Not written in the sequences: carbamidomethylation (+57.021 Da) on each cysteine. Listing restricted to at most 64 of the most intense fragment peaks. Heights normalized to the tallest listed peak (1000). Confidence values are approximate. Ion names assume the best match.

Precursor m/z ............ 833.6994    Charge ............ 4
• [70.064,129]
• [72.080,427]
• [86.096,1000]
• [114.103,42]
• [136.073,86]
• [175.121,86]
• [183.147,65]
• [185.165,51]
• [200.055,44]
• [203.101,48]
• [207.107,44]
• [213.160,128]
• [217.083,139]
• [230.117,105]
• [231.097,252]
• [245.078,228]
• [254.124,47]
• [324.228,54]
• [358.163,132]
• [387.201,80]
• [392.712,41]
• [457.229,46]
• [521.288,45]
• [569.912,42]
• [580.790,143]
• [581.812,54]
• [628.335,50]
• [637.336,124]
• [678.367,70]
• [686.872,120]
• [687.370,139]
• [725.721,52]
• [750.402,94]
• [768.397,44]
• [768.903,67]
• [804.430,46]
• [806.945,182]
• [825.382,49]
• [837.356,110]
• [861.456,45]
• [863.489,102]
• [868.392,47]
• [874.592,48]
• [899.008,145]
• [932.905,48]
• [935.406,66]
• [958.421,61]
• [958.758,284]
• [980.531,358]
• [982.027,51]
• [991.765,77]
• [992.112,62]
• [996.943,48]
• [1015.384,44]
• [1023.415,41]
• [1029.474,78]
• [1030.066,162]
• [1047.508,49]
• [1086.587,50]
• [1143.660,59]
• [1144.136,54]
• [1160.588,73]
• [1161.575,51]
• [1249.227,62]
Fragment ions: 86.096 immonium L/I, 72.080 immonium V, 980.531 y16++, 231.097 b2+, 806.945 y13++, 1030.066 y17++, 899.008 y15++, 70.064 immonium P, 213.160 int. IV, 837.356 b7+, 863.489 y14++, 750.402 y12++, 175.121 y1+, 387.201 y3+, 1029.474 b9-H2O+, 1160.588 b10+, 324.228 int. PIL, 185.165 int. IV-CO, 628.335 y5+, 1047.508 b9+, 203.101 a2+
Sequences that fit:
1) TETQYDVPILIVYALINRPYILDLQPDR - 0.90
Modifications: none | Calculated monoisotopic mass: 3330.7864 Da | Precursor mass error: -5.4 ppm | Bonds covered: 13 of 27 | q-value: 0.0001 | Protein match: Poly(3-hydroxyalkanoate) polymerase subunit PhaC (phaC, I3R9Z4) | Species: Haloferax mediterranei | Measured neutral mass: 3330.768 Da | Residues the ladder does not order: T1-E2, T3-V7, P8-I9, N17-D23, L24-Q25, P26-D27

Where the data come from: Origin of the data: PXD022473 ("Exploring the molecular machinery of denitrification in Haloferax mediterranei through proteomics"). Origin (species): Haloferax mediterranei ATCC 33500. Sample details: strain: R-4 (ATCC 33500); material: membrane fraction (detergent micelles); genotype: wild type; treatment: anaerobic with 50 mM nitrate (denitrifying); time: 6 days anaerobic incubation; medium: 20% salt water with 0.5% yeast extract; extract: Triton X-100 solubilised membrane proteins; method: reversed-phase peptide LC, positive ESI QTOF, Auto MS/MS. Digestion was done with trypsin. Tandem mass spectra were obtained by CID.